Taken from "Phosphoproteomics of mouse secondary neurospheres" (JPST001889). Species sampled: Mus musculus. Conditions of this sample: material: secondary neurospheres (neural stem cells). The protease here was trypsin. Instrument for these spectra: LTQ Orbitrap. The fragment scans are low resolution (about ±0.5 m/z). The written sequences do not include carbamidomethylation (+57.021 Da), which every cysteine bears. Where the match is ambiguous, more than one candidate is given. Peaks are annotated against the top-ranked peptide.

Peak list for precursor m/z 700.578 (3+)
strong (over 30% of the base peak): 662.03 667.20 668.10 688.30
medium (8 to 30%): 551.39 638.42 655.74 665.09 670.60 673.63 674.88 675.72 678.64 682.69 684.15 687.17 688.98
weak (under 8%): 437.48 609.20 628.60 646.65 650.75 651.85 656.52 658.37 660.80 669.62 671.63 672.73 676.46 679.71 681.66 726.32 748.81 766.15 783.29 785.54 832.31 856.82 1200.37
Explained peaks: 437.48 y_3 | 551.39 y_4 | 609.20 b_10-H3PO4++ | 638.42 y_5 | 658.37 b_10++ | 665.09 y_11-H3PO4++ | 668.10 prec-H3PO4+++ | 682.69 b_11-H3PO4++ | 726.32 b_12-H3PO4++ | 783.29 b_13-H3PO4++ | 785.54 y_6 | 832.31 b_13++ | 856.82 b_14-H3PO4++ | 1200.37 b_9
Ranking: {"KDWEDDS[+79.9663]DEDM[+15.9949]SNFDR": 0.99}
Molecular formula: C81H115N22O40PS
Backbone bonds with an ion: 5 of 15
Protein's organism: Mus musculus
Cleavage: one end was not made by the enzyme
Order taken from the database: K1-E9, F14-R16